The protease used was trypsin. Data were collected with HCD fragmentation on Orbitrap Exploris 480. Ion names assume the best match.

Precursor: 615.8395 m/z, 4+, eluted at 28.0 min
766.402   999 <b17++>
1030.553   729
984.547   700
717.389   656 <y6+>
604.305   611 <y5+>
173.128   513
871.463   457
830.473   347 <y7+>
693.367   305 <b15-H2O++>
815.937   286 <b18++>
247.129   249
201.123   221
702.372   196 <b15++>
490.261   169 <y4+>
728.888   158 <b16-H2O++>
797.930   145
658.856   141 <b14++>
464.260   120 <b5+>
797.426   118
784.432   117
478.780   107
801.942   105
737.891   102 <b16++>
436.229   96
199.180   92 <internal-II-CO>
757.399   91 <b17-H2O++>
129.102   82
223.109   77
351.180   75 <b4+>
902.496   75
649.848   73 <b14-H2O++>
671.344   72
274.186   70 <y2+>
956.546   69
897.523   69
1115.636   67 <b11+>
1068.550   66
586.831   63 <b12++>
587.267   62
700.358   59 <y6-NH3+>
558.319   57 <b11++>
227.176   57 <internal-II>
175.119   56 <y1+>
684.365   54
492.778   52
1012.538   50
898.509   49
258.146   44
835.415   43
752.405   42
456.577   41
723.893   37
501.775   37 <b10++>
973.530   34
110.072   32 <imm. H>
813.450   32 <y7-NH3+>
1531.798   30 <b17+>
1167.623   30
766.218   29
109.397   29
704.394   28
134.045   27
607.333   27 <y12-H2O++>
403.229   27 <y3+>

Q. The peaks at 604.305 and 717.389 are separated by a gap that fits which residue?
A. The gap amounts to 113.084; the matching residue is leucine or isoleucine (L/I) at residue mass 113.084.

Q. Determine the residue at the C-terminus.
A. Arginine, symbol R.

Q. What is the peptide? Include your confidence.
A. AAAHLPRVDAIGGSSAGVIINSEVR
Probability correct: 99%
Likely co-fragmented peptide: TVGAGRISEILD [z=2] - y1+ = 134.045, b2+ = 201.123, y2+ = 247.129, b3+ = 258.146, b9+ = 871.463, y8+ = 902.496, y9+ = 973.530, b10+ = 984.547, y10+ = 1030.553